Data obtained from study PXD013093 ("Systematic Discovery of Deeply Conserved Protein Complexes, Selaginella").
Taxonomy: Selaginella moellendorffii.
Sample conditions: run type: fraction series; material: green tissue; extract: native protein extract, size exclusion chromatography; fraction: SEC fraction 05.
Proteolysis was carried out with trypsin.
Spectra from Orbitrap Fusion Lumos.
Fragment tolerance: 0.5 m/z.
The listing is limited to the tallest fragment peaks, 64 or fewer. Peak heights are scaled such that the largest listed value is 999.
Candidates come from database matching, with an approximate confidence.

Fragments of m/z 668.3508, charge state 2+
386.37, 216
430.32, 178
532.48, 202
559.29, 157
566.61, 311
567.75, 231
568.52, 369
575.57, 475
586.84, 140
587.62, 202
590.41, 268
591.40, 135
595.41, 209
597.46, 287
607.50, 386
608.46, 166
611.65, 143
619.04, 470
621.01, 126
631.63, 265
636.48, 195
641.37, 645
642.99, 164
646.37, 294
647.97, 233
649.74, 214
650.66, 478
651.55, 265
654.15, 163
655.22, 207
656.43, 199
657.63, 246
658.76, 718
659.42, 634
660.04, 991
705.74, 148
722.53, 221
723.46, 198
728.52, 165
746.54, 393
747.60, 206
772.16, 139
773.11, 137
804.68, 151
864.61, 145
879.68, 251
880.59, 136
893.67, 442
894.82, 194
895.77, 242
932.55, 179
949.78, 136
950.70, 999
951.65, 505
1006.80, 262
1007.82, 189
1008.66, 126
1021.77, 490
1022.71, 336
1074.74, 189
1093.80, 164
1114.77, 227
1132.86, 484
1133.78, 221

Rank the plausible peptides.
  VSQAGFDVQTVGK (prob. 0.99)

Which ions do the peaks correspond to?
b4 = 386.37, y5 = 532.48, y11^2+ = 575.57, b6 = 590.41, b6 isotope = 591.40, y12^2+ = 619.04, y6 = 631.63, p-18^2+ = 659.42, y7 = 746.54, y7 isotope = 747.60, b8 = 804.68, y8 = 893.67, y8 isotope = 894.82, b9 = 932.55, y9 = 950.70, y9 isotope = 951.65, y10 = 1021.77, y10 isotope = 1022.71, b11-18 = 1114.77, b11 = 1132.86, b11 isotope = 1133.78

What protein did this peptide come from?
AIG1-type G domain-containing protein (SELMODRAFT_182672, D8SU20), residues 676 to 688 (not unique: other genes encoding it, 1).